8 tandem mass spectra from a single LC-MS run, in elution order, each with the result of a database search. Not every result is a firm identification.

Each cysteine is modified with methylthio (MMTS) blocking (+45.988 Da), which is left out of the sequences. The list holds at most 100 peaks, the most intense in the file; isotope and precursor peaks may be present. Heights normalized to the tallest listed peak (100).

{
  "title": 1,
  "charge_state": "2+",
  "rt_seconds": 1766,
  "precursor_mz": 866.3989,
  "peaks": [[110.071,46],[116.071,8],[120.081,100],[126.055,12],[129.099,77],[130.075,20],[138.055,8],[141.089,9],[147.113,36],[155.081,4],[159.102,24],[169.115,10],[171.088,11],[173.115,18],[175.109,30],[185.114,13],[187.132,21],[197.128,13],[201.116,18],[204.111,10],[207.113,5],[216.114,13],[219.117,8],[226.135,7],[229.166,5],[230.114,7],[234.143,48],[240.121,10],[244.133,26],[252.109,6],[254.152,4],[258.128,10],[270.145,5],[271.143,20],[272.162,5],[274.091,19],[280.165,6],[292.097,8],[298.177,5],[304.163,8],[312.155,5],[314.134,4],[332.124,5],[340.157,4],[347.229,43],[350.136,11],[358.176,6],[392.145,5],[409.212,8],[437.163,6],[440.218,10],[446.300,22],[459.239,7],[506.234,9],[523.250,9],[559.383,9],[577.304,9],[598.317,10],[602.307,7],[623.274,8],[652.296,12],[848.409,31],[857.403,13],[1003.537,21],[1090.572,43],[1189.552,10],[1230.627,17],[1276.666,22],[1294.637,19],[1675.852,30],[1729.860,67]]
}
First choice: SDFSGM(+15.99)SSNNELVLSK selected as M+1, 0.99
Modified residues: oxidation on M6
Peak identities:
120.081 → imm. F
147.113 → y1
234.143 → y2
292.097 → internal-SGM(+15.99)
332.124 → b3-H2O
347.229 → y3
350.136 → b3
437.163 → b4
446.300 → y4
559.383 → y5
1003.537 → y9
1090.572 → y10
1230.627 → y12-CH4SO
1294.637 → y12

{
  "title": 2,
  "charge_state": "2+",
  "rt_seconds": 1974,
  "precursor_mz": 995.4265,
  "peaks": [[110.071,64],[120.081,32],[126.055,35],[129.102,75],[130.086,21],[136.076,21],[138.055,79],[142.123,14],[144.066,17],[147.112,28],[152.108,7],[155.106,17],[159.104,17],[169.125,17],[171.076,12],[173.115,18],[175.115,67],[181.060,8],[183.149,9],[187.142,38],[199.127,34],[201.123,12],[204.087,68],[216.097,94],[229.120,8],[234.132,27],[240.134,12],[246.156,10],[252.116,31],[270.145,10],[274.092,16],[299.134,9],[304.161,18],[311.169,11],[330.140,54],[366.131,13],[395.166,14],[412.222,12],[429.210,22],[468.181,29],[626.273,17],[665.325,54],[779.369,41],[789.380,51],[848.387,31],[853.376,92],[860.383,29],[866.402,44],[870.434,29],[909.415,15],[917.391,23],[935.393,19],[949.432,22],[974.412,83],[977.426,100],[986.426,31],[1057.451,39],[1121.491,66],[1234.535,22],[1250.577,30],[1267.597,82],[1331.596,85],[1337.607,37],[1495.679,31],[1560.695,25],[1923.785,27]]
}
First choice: SQNVN(+0.98)N(+0.98)PIM(+15.99)GGSFNDYSK, 0.65; or SQNVN(+0.98)NPIM(+15.99)GGSFNDYSK selected as M+1, 0.25; or SQNVNN(+0.98)PIM(+15.99)GGSFNDYSK selected as M+1, 0.10
Peak identities (top candidate):
120.081 → imm. F
129.102 → y1-H2O
130.086 → y1-NH3
136.076 → imm. Y
147.112 → y1
216.097 → b2
330.140 → b3
366.131 → internal-DYS
429.210 → b4
626.273 → y5
860.383 → y7
917.391 → y8
974.412 → y9
986.426 → precursor-H2O^2+
1057.451 → y10-CH4SO
1234.535 → y11
1267.597 → y12-CH4SO
1331.596 → y12

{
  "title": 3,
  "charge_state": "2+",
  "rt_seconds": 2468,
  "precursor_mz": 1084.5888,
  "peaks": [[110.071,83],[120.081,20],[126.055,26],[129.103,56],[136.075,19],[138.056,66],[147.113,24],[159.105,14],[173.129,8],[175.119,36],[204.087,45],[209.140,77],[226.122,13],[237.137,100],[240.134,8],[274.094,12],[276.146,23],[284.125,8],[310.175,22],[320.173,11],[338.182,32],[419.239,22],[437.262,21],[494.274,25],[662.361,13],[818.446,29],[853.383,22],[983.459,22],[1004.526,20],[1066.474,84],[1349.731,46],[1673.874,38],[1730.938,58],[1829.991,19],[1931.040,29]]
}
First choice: HVTVGPAGVWGVNKDNLIYK selected as M+1, 0.90
Modified residues: none
Peak identities:
110.071 → imm. H
129.103 → y1-H2O
136.075 → imm. Y
147.113 → y1
209.140 → a2
237.137 → b2
310.175 → y2
320.173 → b3-H2O
338.182 → b3
419.239 → b4-H2O
494.274 → b5
662.361 → b7
818.446 → b9
1004.526 → b10
1349.731 → y11
1673.874 → y15
1730.938 → y16
1829.991 → y17
1931.040 → y18

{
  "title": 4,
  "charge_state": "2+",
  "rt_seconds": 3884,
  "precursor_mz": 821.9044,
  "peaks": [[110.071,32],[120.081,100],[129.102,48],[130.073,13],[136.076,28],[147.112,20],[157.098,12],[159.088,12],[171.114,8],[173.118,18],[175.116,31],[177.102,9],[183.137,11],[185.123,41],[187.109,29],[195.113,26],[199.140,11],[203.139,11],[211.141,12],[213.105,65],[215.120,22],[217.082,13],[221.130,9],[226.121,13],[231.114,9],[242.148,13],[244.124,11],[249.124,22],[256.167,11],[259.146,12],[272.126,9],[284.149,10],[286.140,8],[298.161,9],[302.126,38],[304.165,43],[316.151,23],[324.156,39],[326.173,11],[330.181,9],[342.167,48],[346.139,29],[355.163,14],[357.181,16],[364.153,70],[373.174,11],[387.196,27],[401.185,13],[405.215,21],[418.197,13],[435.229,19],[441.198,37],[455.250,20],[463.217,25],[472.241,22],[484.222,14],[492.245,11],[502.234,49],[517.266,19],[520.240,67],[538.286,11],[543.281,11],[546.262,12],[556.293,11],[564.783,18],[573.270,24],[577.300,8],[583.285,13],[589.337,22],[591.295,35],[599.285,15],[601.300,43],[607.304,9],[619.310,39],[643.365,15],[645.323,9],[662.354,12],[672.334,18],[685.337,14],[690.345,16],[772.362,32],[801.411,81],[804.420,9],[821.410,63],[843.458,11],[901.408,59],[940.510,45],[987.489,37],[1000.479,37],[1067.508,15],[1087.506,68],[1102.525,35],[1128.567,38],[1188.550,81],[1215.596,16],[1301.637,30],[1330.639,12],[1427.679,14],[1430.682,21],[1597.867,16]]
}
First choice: (+26.02)-VSELTSVESSFEFR, 0.80; or other, 0.20
Peak identities:
120.081 → imm. F
175.116 → y1
195.113 → b2-H2O
316.151 → internal-SVE
324.156 → b3-H2O
342.167 → b3
346.139 → internal-SFE-H2O
364.153 → internal-SFE
455.250 → b4
538.286 → b5-H2O
556.293 → b5
685.337 → y5
772.362 → y6
901.408 → y7
1000.479 → y8
1087.506 → y9
1188.550 → y10
1301.637 → y11
1430.682 → y12

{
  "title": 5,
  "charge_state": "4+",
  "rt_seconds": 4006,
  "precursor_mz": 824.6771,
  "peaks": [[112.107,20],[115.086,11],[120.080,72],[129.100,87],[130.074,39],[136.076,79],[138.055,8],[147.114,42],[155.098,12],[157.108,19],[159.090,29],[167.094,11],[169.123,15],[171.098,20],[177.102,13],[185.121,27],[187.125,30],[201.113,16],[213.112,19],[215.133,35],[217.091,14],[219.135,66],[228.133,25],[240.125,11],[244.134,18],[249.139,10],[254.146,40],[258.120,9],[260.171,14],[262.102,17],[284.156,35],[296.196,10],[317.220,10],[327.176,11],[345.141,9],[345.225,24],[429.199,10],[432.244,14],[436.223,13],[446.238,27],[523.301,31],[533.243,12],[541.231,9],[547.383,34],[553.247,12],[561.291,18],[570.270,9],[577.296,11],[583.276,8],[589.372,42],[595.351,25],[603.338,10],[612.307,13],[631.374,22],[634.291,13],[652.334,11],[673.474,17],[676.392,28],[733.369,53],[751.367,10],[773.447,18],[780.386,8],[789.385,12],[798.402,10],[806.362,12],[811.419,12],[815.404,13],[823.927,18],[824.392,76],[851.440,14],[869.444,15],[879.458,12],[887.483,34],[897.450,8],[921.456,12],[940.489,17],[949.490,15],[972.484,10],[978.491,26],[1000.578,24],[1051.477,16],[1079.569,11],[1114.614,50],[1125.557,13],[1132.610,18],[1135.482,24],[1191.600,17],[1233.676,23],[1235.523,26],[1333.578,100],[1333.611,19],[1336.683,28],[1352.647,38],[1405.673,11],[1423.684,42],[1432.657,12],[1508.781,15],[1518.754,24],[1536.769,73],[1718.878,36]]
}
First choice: LPSVQDRPVSQEEALSAM(+15.99)NLNLNVLEDAVK, 0.90
Modified residues: oxidation on M18
Peak identities:
147.114 → y1
317.220 → y3
432.244 → y4
561.291 → y5
733.369 → b13^2+
773.447 → y7
815.404 → y15-NH3^2+
887.483 → y8
1000.578 → y9
1079.569 → b10
1114.614 → y10
1336.683 → b12
1508.781 → a14
1518.754 → b14-H2O
1536.769 → b14
1718.878 → b16-H2O

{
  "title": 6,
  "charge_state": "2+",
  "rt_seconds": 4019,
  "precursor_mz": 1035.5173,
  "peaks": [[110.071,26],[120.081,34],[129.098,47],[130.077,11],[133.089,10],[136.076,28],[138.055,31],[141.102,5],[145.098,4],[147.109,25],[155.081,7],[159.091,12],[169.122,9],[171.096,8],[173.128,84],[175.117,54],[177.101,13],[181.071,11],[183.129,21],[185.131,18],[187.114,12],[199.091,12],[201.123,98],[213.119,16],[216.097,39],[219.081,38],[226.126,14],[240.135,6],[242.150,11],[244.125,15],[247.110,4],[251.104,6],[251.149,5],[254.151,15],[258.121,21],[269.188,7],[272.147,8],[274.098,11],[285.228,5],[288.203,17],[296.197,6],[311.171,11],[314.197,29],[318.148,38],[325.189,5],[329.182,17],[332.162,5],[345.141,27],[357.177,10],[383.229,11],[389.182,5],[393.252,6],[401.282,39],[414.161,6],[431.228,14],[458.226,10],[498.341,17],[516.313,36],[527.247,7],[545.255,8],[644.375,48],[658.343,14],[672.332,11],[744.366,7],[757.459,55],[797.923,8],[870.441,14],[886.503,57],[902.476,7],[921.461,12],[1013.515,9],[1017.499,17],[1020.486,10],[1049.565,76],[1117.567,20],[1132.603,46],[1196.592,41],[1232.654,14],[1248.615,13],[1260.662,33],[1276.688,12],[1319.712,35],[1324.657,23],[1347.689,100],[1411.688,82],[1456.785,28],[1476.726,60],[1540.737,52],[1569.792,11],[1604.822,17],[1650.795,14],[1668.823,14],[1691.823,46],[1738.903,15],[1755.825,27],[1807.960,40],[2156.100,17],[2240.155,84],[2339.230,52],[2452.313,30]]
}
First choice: SIISQESQM(+15.99)YELQDLLR selected as M+1, 0.99
Modified residues: oxidation on M9
Peak identities:
136.076 → imm. Y
173.128 → a2
175.117 → y1
201.123 → b2
288.203 → y2
296.197 → b3-H2O
311.171 → internal-ISQ-H2O
329.182 → internal-ISQ
345.141 → internal-SQE
357.177 → internal-LQD
383.229 → b4-H2O
401.282 → y3
458.226 → internal-ISQE
516.313 → y4
644.375 → y5
658.343 → b6
757.459 → y6
886.503 → y7
1049.565 → y8
1132.603 → y9-CH4SO
1196.592 → y9
1260.662 → y10-CH4SO
1324.657 → y10
1347.689 → y11-CH4SO
1411.688 → y11
1540.737 → y12
1650.795 → y13-H2O
1691.823 → y14-CH4SO
1755.825 → y14

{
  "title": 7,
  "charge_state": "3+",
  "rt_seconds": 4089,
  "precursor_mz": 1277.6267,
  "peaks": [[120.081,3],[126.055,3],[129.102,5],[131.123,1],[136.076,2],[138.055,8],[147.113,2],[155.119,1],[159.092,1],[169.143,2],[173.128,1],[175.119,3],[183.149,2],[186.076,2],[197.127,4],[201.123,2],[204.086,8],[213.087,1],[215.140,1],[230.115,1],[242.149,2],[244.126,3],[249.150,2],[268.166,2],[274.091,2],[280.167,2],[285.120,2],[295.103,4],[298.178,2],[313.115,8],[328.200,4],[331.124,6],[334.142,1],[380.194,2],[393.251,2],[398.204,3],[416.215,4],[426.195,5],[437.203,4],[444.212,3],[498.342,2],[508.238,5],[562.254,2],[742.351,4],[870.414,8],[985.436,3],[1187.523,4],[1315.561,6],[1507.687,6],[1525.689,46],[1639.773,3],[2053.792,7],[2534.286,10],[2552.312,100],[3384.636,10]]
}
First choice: EGGSIPVTLTFQEATGQNVM(+15.99)LLPLGASDDGAHSQNEK selected as M+3, 0.55; or other, 0.45
Peak identities:
120.081 → imm. F
129.102 → y1-H2O
147.113 → y1
173.128 → internal-SI-CO
201.123 → internal-SI
215.140 → internal-TL
230.115 → internal-ATG
242.149 → internal-LGA
268.166 → internal-PLG
280.167 → internal-SIP-H2O
298.178 → internal-SIP
313.115 → b4-H2O
331.124 → b4
416.215 → a5
426.195 → b5-H2O
444.212 → b5
742.351 → y6
870.414 → y8
985.436 → y9
1315.561 → y13
1507.687 → y15-H2O
1525.689 → y15
2552.312 → b25-H2O
3384.636 → y32

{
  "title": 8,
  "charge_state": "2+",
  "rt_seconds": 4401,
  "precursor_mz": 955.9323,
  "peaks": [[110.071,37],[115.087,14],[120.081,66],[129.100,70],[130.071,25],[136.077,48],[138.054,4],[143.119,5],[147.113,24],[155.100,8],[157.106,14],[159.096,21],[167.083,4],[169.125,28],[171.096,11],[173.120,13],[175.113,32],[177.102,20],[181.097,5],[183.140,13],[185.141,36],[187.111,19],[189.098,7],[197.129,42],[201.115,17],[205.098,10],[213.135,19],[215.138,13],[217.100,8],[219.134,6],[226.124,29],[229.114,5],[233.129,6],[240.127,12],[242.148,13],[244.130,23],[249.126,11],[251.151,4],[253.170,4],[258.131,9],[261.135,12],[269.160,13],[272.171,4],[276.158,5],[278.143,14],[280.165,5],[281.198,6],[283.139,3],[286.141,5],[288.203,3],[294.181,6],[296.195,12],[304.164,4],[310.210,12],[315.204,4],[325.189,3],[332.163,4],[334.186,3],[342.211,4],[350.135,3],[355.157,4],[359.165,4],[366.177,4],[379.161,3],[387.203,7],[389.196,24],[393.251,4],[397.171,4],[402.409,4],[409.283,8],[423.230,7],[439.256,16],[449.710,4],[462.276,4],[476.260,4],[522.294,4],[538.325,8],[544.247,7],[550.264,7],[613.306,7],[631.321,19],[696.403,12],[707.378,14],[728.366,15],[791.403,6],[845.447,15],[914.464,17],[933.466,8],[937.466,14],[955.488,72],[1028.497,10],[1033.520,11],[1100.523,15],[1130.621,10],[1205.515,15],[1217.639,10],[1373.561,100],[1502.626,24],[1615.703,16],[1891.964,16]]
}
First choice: VPVLEPQACSQYYPDR, 0.30; or other, 0.70
Peak identities:
136.077 → imm. Y
197.129 → b2
296.195 → b3
379.161 → internal-SQY
387.203 → y3
409.283 → b4
439.256 → internal-PVLE
538.325 → b5
550.264 → y4
1373.561 → y11
1502.626 → y12
1615.703 → y13

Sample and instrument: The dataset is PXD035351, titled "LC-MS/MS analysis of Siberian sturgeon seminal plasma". The sample comes from Acipenser baerii. Proteomic characterisation of seminal plasma from mature male Siberian sturgeon after hormone-induced spermiation, combining gel-free LC-MS/MS with 2DE and blue native/SDS-PAGE. There are no experimental groups; six males were sampled and each sample was acquired over several MS1 scan ranges. Experimental condition: material: seminal plasma; treatment: LH-RH injection. Protease used: trypsin. Acquisition was done on Orbitrap Exploris 480.